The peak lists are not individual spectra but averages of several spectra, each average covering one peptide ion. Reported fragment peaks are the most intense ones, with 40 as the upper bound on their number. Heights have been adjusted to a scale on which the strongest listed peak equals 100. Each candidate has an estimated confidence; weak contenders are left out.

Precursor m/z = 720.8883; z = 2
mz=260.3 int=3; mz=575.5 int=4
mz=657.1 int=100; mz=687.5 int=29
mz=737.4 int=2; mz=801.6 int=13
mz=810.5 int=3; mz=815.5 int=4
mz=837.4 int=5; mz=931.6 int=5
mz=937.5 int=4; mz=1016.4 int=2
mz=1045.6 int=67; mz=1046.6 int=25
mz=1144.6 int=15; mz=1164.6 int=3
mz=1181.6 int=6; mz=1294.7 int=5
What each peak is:
ion	m/z
y2	260.3
y6	687.5
y7	801.6
y9	1045.6
y10	1144.6
y12++	657.1
b12	1181.6
b8-NH3	737.4
b10-NH3	937.5
b12-NH3	1164.6
y9 M+1	1046.6
Likeliest peptide: AGPAVDENISNILK
Confidence in the match: confident
Theoretical neutral mass: 1439.7620 Da | Explained intensity: 90% | Bond coverage: 6 of 13

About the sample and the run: The sample material stems from Plasmodium falciparum. Method used for fragmentation: CID. Fragment m/z values are accurate only to about 0.5.